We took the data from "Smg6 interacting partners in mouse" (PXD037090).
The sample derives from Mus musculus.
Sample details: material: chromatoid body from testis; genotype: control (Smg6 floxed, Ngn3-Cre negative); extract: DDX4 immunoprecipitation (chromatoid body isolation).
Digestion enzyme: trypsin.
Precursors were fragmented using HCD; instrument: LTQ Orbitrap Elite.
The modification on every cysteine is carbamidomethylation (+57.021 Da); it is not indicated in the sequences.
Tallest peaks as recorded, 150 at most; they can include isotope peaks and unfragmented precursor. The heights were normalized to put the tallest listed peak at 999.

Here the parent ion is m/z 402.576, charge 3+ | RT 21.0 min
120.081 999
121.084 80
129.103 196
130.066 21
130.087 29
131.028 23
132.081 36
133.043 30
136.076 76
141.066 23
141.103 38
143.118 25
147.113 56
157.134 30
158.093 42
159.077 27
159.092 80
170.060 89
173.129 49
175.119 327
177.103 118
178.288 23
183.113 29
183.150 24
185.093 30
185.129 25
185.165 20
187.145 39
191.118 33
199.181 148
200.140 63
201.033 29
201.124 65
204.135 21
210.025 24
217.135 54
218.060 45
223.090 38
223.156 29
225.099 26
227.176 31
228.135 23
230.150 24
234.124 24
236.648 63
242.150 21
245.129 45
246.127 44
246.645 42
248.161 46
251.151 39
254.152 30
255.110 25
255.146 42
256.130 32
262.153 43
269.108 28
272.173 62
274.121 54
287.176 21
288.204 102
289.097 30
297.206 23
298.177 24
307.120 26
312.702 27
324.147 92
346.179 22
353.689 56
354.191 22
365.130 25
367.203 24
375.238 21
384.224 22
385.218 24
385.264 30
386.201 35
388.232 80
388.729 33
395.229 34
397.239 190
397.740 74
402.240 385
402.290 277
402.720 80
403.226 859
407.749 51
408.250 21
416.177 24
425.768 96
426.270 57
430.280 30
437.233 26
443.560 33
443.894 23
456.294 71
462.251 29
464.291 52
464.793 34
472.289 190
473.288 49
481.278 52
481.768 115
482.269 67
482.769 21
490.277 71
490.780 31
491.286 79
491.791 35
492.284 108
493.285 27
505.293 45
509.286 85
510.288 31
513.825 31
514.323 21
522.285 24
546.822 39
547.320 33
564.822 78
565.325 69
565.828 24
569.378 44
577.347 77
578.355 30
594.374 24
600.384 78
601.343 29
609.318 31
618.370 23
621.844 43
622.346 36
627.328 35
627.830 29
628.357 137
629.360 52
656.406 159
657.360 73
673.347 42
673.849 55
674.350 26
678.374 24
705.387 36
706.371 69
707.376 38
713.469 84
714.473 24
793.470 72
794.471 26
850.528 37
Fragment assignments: y1 at 175.119 | y2 at 272.173 | y4 at 456.294 | y5 at 569.378 | y6 at 656.406 | y7 at 793.470 | y7^2+ at 397.239 | y8^2+ at 490.277 | y9^2+ at 546.822 | b2 at 227.176 | y1-17 at 158.093 | y2-17 at 255.146 | y7-18^2+ at 388.232 | y8-17^2+ at 481.768 | a2 at 199.181 | a3 at 385.264 | IWH internal at 437.233 | imm(W) at 159.092 | y7^2+ iso1 at 397.740 | y8-17^2+ iso1 at 482.269 | y8-17^2+ iso2 at 482.769 | y8^2+ iso1 at 490.780 | y9^2+ iso1 at 547.320 | y7 iso1 at 794.471
Best candidate: IIWHSLALPR
Certainty: firm, 99%
Modified residues: none
Elemental formula: C58H92N16O12
Share of listed intensity explained: 19%
Bonds covered: 8 of 9
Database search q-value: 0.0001
Species: Mus musculus
Observed mass: 1204.706 Da